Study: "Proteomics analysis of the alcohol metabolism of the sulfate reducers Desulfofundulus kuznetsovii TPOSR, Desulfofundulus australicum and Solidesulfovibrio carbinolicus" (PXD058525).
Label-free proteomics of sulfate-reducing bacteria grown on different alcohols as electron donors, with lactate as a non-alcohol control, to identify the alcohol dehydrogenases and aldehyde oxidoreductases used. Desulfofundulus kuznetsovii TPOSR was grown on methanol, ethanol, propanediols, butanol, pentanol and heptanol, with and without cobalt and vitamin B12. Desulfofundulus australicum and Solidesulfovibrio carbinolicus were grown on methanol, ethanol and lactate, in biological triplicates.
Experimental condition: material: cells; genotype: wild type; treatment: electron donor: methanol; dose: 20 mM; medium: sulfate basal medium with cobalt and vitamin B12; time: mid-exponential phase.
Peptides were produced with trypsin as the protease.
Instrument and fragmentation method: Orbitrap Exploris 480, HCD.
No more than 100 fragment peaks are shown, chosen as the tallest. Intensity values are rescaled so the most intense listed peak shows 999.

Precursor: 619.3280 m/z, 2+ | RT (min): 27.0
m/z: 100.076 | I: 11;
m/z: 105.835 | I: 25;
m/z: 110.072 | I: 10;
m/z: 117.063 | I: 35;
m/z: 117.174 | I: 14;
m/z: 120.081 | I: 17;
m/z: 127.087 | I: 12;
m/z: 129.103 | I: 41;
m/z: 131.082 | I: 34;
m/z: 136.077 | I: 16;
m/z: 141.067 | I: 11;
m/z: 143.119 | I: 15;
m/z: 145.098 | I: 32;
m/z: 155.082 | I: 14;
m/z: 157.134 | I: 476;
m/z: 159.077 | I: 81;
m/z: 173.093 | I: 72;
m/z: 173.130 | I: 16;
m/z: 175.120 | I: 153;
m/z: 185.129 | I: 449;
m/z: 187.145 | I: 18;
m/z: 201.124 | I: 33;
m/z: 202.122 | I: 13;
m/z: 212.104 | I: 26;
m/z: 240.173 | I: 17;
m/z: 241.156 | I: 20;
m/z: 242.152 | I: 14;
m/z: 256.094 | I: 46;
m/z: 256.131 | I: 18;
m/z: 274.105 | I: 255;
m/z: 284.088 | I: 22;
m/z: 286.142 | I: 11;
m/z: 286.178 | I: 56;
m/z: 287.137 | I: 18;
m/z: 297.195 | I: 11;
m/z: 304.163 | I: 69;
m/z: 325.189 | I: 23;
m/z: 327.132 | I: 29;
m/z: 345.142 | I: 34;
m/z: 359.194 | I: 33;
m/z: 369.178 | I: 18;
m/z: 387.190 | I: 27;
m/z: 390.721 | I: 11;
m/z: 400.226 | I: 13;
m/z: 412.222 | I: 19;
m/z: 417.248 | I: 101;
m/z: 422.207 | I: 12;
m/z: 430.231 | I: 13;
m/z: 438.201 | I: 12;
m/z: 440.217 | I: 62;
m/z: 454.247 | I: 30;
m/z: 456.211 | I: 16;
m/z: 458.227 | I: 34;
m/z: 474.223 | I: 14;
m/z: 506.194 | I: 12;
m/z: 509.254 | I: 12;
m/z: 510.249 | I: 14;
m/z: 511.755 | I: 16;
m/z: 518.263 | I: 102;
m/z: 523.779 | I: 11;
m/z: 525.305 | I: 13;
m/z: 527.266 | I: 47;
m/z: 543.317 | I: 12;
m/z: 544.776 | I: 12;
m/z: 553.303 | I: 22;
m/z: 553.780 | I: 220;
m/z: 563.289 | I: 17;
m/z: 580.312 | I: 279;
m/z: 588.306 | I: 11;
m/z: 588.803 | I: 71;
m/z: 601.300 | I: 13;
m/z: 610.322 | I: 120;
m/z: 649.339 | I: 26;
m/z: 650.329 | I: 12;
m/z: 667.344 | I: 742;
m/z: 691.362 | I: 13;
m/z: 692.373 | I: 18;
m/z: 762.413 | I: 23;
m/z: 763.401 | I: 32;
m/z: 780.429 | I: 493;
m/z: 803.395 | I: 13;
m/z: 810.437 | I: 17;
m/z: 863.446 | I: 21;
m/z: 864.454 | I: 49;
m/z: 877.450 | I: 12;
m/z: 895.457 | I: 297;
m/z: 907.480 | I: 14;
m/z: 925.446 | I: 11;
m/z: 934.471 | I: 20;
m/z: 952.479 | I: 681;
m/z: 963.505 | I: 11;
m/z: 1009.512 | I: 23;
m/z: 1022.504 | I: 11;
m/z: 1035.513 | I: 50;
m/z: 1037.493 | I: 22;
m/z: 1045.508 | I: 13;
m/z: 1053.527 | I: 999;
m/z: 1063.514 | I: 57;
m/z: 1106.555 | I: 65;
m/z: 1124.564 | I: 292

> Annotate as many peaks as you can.
131.082 internal TG-CO | 136.077 immonium Y | 141.067 internal TG-H2O | 145.098 internal AT-CO | 155.082 internal AT-H2O | 157.134 a2 | 159.077 internal TG | 173.093 internal AT | 173.130 internal LS-CO | 175.120 y1 | 185.129 b2 | 201.124 internal LS | 256.094 internal TGD-H2O | 274.105 internal TGD | 286.142 internal GDL | 286.178 b3 | 287.137 y2-NH3 | 304.163 y2 | 325.189 b4-H2O | 345.142 internal ATGD | 387.190 internal TGDL | 390.721 y6++ | 400.226 y3-NH3 | 417.248 y3 | 430.231 a5 | 440.217 b5-H2O | 458.227 b5 | 518.263 y9-H2O++ | 527.266 y9++ | 553.303 b6-H2O | 553.780 y10-H2O++ | 563.289 y4-NH3 | 580.312 y4 | 610.322 prec-H2O++ | 649.339 y5-H2O | 667.344 y5 | 762.413 y6-H2O | 763.401 y6-NH3 | 780.429 y6 | 803.395 b8-H2O | 877.450 y7-H2O | 895.457 y7 | 934.471 y8-H2O | 952.479 y8 | 1035.513 y9-H2O | 1053.527 y9 | 1106.555 y10-H2O | 1124.564 y10

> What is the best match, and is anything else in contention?
* LATGDLSYIER (prob. 0.99)

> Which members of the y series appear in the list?
y1, y2, y3, y4, y5, y6, y7, y8, y9 and y10.

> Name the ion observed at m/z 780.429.
Assignment for m/z 780.429: y6, i.e. the last 6 residues (LSYIER), charge 1+.

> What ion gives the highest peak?
For m/z 1053.527, the assignment is y9: the last 9 residues (TGDLSYIER), charge 1+.